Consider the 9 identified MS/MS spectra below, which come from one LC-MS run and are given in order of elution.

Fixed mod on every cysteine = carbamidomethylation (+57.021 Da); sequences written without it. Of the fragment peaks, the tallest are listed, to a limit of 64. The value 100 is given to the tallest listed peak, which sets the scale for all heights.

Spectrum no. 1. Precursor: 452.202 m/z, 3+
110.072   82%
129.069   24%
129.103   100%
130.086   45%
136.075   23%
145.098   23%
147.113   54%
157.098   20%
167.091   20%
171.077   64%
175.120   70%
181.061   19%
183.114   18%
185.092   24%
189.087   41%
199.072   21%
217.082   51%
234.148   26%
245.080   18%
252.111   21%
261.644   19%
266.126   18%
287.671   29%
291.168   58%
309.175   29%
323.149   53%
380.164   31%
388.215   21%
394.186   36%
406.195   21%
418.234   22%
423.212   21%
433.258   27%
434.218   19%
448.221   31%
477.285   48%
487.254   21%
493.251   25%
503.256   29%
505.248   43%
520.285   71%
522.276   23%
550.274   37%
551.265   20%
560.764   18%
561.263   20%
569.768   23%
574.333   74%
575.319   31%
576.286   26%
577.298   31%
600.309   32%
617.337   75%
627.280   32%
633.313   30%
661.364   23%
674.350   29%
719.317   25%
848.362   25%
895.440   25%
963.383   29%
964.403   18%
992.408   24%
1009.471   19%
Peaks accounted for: y1 +K (147.113), y2 +S (234.148), y3 +G (291.168), y4 +D (406.195), y8 (895.440), y8²⁺ (448.221), y9 +N (1009.471), y9²⁺ (505.248), y10²⁺ +E (569.768), y11²⁺ +D (627.280), b2 +TD (217.082), y1-H2O (129.103), y1-NH3 (130.086), y10-H2O²⁺ (560.764), y10-NH3²⁺ (561.263), b2-H2O (199.072), a2 (189.087)
Assignment: TDENGERFDGSK
How sure: very strong, 99%
Could also be: none
Modifications: none; Intensity explained: 29%; Neutral mass: 1353.584 Da

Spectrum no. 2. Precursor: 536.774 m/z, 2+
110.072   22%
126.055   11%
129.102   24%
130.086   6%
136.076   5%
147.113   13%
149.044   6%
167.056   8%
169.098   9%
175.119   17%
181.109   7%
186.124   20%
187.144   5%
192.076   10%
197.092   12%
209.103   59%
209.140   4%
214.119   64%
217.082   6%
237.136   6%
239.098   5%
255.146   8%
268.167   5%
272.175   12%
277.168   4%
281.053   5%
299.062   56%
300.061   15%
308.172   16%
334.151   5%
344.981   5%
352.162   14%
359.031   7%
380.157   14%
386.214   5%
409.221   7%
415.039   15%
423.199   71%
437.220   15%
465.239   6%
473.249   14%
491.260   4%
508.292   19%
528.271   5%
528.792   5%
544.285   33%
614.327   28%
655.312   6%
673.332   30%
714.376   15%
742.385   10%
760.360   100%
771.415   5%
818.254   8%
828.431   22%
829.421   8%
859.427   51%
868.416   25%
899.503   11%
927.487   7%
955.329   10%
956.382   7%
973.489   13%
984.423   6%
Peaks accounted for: y1 +R (175.119), y2 +P (272.175), y3 +N (386.214), y4 +S (473.249), y5 +A (544.285), y6 +E (673.332), y7 +S (760.360), y8 +V (859.427), b2 +VN (214.119), y2-NH3 (255.146), y6-H2O (655.312), b2-NH3 (197.092), a2 (186.124)
Assignment: VNVSEASNPR
How sure: very strong, 99%
Could also be: none
Modifications: none; Intensity explained: 35%; Neutral mass: 1071.533 Da

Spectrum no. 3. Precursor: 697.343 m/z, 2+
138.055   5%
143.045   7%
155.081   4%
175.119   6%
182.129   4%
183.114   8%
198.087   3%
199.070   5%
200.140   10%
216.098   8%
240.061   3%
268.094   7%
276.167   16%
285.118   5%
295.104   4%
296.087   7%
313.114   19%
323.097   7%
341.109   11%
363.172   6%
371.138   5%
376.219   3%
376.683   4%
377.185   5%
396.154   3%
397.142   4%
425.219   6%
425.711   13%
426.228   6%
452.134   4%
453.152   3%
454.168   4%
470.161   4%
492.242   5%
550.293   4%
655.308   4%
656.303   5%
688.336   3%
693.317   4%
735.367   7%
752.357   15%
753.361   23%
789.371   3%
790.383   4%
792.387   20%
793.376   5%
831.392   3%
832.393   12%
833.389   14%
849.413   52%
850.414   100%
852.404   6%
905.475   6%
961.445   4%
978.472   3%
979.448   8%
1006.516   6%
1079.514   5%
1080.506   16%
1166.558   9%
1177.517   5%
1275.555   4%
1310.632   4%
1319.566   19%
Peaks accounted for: y3 +TQK (376.219), y5 +SS (550.293), y7 +GQ (735.367), y8 +G (792.387), y9 +L (905.475), y10 +T (1006.516), y11 +C (1166.558), b3-NH3 (371.138), a2 (200.140), precursor-H2O²⁺ (688.336)
Assignment: QVCTLGGQSSTQK
How sure: strong, 90%
Could also be: none
Modifications: only the fixed ones; Intensity explained: 13%; Neutral mass: 1392.671 Da

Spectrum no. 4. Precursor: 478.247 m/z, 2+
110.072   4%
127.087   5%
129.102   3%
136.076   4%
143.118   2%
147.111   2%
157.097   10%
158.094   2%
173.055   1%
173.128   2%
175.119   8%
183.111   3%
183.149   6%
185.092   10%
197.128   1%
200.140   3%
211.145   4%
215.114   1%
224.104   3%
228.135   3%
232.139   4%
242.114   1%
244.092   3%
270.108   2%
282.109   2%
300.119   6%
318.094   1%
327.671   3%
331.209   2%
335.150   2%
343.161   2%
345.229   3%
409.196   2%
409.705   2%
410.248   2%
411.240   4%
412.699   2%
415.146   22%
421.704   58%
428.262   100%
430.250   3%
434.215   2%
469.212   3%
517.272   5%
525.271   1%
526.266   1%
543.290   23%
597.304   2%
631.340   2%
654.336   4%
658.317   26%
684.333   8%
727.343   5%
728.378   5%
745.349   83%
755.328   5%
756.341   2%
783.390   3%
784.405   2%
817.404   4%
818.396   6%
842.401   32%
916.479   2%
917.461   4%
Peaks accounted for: y1 +R (175.119), y2 +G (232.139), y3 +V (331.209), y4 +P (428.262), y5 +D (543.290), y6 +D (658.317), y7 +S (745.349), y8 +P (842.401), y8²⁺ (421.704), b2 +IP (211.145), y1-NH3 (158.094), y2-NH3 (215.114), y4-NH3 (411.240), y5-NH3 (526.266), y7-H2O (727.343), y8-H2O²⁺ (412.699), a2 (183.149), int VG-CO (129.102), int VG (157.097), int PS (185.092), int PV (197.128), int PSD-H2O (282.109), int PSD (300.119), int SDD (318.094), int PSDD (415.146)
Assignment: IPSDDPVGR
How sure: very strong, 99%
Could also be: none
Modifications: none; Intensity explained: 78%; Neutral mass: 954.479 Da

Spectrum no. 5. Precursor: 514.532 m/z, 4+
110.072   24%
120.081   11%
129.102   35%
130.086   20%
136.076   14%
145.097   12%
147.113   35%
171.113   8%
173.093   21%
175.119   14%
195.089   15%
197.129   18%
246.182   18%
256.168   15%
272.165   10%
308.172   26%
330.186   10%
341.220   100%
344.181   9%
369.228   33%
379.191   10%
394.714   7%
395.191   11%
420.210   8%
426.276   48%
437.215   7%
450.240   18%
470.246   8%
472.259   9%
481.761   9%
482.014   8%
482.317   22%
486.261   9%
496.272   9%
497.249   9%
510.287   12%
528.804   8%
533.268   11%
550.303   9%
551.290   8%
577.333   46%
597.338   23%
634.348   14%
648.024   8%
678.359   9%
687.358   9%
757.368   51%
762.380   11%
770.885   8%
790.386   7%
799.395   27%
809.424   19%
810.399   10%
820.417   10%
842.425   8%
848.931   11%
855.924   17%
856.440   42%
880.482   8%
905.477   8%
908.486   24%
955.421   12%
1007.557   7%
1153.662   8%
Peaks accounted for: y1 +K (147.113), y2 +V (246.182), y9²⁺ (528.804), y10 +P (1153.662), y10²⁺ (577.333), y11²⁺ +N (634.348), y17⁴⁺ (486.261), b2 +LG (171.113), b3 +H (308.172), b5 +IE (550.303), b6 +H (687.358), b6²⁺ (344.181), b7²⁺ +T (394.714), b14²⁺ (799.395), b14³⁺ (533.268), b15²⁺ +L (855.924), b16²⁺ +V (905.477), y1-H2O (129.102), y1-NH3 (130.086), y14-NH3²⁺ (809.424), b14-H2O²⁺ (790.386), int GHIE (437.215), imm(H) (110.072)
Assignment: LGHIEHTNPTDRPELVVK
How sure: very strong, 99%
Could also be: none
Modifications: none; Intensity explained: 35%; Neutral mass: 2054.099 Da

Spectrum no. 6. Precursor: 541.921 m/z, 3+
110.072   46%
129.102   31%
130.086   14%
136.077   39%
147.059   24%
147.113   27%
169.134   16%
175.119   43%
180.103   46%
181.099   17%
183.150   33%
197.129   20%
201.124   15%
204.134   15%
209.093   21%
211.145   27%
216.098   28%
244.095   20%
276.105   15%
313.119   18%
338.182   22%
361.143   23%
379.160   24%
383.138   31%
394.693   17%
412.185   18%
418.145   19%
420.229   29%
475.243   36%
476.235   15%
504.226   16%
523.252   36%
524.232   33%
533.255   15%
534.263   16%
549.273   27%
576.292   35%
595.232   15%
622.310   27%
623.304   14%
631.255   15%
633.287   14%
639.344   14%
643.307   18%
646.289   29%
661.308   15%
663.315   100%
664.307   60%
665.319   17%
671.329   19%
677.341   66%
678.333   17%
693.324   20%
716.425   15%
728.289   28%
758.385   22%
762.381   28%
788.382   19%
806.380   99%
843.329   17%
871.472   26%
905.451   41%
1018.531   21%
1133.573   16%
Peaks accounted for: y1 +R (175.119), y2 +Y (338.182), y3 +H (475.243), y4 +T (576.292), y5 +T (677.341), y6 +E (806.380), y7 +V (905.451), y8 +L (1018.531), y9 +D (1133.573), b2 +TN (216.098), y6-H2O (788.382), y6-H2O²⁺ (394.693), y10-H2O²⁺ (622.310), imm(H) (110.072), imm(Y) (136.077)
Assignment: TNM[+15.9949]QDLVETTHYR
How sure: very strong, 99%
Could also be: none
Modifications: oxidation on M3; Intensity explained: 32%; Neutral mass: 1622.741 Da

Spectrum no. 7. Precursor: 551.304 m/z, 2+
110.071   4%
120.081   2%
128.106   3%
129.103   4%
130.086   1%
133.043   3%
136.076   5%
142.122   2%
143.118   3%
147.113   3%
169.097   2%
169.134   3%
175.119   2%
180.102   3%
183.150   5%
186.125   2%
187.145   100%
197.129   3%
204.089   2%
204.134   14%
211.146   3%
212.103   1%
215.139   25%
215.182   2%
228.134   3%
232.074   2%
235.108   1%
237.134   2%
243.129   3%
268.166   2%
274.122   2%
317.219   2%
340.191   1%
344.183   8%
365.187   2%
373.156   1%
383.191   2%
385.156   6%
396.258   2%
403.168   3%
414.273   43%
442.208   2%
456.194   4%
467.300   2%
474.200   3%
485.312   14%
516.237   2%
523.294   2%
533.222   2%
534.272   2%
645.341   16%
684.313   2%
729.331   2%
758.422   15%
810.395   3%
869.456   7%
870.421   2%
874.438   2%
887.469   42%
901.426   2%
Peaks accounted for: y1 +K (147.113), y2 +G (204.134), y3 +I (317.219), y4 +P (414.273), y5 +A (485.312), y6 +C (645.341), y7 +L (758.422), y8 +E (887.469), b2 +TI (215.139), b3 +E (344.183), y1-H2O (129.103), y1-NH3 (130.086), y2-H2O (186.125), y4-H2O (396.258), y8-H2O (869.456), b2-H2O (197.129), a2 (187.145), int AP (169.097), int PI-CO (183.150), int PI (211.146), int CA (232.074), int PIG (268.166), int LC (274.122), int ELC-H2O (385.156), int ELC (403.168), int ELCA (474.200), imm(C(cam)) (133.043)
Assignment: TIELCAPIGK
How sure: very strong, 99%
Could also be: none
Modifications: only the fixed ones; Intensity explained: 82%; Neutral mass: 1100.593 Da

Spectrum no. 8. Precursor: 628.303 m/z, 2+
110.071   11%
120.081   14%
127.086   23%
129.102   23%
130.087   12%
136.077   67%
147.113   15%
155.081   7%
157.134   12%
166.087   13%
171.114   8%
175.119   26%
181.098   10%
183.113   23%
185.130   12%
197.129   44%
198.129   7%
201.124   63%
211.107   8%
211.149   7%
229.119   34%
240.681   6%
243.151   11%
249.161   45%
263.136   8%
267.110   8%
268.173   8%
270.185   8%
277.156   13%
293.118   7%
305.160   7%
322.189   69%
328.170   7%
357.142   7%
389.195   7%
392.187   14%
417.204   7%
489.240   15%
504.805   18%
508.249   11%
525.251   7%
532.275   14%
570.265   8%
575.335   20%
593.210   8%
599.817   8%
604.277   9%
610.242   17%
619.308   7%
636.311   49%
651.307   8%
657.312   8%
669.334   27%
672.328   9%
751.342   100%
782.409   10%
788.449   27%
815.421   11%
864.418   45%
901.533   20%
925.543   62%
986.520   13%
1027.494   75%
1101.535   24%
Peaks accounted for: y1 +R (175.119), y2 +F (322.189), y4 +AD (508.249), y5 +Q (636.311), y6 +D (751.342), y7 +I (864.418), y8 +Y (1027.494), b2 +EV (229.119), b3 +Y (392.187), y2-NH3 (305.160), b2-H2O (211.107), a2 (201.124), precursor-H2O²⁺ (619.308), int YI-CO (249.161), int YI (277.156), imm(F) (120.081), imm(Y) (136.077)
Assignment: EVYIDQADFR
How sure: very strong, 99%
Could also be: none
Modifications: none; Intensity explained: 50%; Neutral mass: 1254.591 Da

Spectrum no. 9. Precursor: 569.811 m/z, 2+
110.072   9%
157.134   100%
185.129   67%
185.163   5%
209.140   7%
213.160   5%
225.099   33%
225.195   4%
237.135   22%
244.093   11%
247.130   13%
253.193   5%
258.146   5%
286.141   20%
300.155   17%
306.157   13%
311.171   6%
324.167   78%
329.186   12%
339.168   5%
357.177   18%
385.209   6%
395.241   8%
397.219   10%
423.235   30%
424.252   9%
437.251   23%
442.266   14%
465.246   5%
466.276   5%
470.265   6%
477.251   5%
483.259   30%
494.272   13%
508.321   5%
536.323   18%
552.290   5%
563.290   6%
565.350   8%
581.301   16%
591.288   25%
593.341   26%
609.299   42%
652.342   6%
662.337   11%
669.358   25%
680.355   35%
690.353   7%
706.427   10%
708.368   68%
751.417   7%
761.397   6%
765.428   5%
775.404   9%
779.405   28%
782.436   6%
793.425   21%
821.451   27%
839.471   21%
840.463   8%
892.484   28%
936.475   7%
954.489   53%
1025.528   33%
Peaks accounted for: y2 +LD (247.130), y4 +HV (483.259), y6 +VS (669.358), y7 +L (782.436), y8 +G (839.471), y9 +D (954.489), y10 +A (1025.528), b2 +LA (185.129), b3 +D (300.155), b4 +G (357.177), b5 +L (470.265), b8 +VSH (793.425), b8²⁺ (397.219), b9 +V (892.484), y4-H2O (465.246), y8-H2O (821.451), y9-H2O (936.475), b4-H2O (339.168), b8-H2O (775.404), a2 (157.134), a5 (442.266), a8 (765.428), int LV-CO (185.163), int HV-CO (209.140), int LV (213.160), int SH (225.099), int HV (237.135), int ADG (244.093), int DGL (286.141), int VSH-H2O (306.157), int VSH (324.167), int DGLV (385.209), int VSHV (423.235), int LVSH (437.251), imm(H) (110.072)
Assignment: LADGLVSHVLD
How sure: very strong, 99%
Could also be: none
Modifications: none; Intensity explained: 66%; Neutral mass: 1137.607 Da

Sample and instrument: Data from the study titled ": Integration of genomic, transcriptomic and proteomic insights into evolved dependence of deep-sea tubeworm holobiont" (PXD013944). Conditions of this sample: organism: Paraescarpia echinospica with endosymbiont; material: trophosome; setting: deep-sea cold seep. Enzyme used for proteolysis: trypsin. What were the spectra measured on? LTQ Orbitrap.